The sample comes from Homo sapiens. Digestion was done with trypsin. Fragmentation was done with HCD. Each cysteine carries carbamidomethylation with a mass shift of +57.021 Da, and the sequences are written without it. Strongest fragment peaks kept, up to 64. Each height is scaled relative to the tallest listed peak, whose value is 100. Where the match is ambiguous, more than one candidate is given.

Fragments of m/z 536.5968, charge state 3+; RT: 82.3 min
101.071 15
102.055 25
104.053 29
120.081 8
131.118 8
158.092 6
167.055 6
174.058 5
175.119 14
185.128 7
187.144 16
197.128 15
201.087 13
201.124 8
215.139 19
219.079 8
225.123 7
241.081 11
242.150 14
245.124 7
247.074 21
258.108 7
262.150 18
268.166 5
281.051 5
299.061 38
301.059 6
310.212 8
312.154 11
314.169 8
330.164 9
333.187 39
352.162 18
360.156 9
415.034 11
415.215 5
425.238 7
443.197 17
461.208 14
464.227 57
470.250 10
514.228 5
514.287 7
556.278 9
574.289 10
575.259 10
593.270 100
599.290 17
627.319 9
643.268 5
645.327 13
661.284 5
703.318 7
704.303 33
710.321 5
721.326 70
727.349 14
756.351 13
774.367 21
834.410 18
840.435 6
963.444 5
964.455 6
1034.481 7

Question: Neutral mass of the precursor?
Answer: 1606.769 Da, found by subtracting 1.00728 from the m/z and multiplying the difference by 3.

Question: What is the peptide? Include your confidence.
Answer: MDLTLAELQEMASR - very high

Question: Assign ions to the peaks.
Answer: Q immonium = 101.071, E immonium = 102.055, M immonium = 104.053, y1-NH3 = 158.092, y1 = 175.119, internal LA = 185.128, internal LT-CO = 187.144, internal LT-H2O = 197.128, internal AE = 201.087, internal LT = 215.139, a2 = 219.079, internal LQ = 242.150, y2-NH3 = 245.124, b2 = 247.074, internal QE = 258.108, y2 = 262.150, internal DLT-H2O = 312.154, internal LAE = 314.169, internal DLT = 330.164, y3 = 333.187, y6-H2O++ = 352.162, b3 = 360.156, internal TLAE = 415.215, b4-H2O = 443.197, b4 = 461.208, y4 = 464.227, b5-H2O = 556.278, b5 = 574.289, y5-H2O = 575.259, y5 = 593.270, b6-H2O = 627.319, b6 = 645.327, y6-H2O = 703.318, y6-NH3 = 704.303, y6 = 721.326, b7-H2O = 756.351, b7 = 774.367, y7 = 834.410, y8 = 963.444, y8 isotope = 964.455, y9 = 1034.481

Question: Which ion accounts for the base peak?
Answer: The identity of the m/z 593.270 peak is y5: the last 5 residues (EMASR), charge 1+.

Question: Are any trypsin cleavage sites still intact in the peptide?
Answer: None present.

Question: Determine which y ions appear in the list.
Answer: y1, y2, y3, y4, y5, y6, y7, y8 and y9.

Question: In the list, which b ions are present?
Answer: b2, b3, b4, b5, b6 and b7.